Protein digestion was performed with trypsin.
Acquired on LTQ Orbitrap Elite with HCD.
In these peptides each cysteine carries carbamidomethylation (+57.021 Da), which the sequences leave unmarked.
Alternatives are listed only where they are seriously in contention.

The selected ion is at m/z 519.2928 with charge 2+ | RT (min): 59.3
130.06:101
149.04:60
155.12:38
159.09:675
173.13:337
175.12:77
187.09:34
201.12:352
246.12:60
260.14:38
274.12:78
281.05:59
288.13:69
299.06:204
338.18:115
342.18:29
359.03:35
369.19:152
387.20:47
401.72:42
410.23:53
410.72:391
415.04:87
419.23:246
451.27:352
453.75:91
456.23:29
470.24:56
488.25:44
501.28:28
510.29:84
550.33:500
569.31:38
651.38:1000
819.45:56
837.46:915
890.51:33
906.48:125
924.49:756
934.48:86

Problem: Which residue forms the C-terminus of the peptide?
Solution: Residue: arginine (R).

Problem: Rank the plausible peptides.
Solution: {"LSWTVLYR": "secure, 99%"}

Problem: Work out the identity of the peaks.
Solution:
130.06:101 none
149.04:60 none
155.12:38 none
159.09:675 imm. W
173.13:337 a2
175.12:77 y1
187.09:34 none
201.12:352 b2
246.12:60 SW-CO internal
260.14:38 WT-CO internal
274.12:78 SW internal
281.05:59 none
288.13:69 WT internal
299.06:204 none
338.18:115 y2
342.18:29 none
359.03:35 none
369.19:152 b3-H2O
387.20:47 b3
401.72:42 none
410.23:53 y6-H2O 2+
410.72:391 y6-NH3 2+
415.04:87 none
419.23:246 y6 2+
451.27:352 y3
453.75:91 y7-H2O 2+
456.23:29 none
470.24:56 b4-H2O
488.25:44 b4
501.28:28 none
510.29:84 p-H2O 2+
550.33:500 y4
569.31:38 b5-H2O
651.38:1000 y5
819.45:56 y6-H2O
837.46:915 y6
890.51:33 none
906.48:125 y7-H2O
924.49:756 y7
934.48:86 none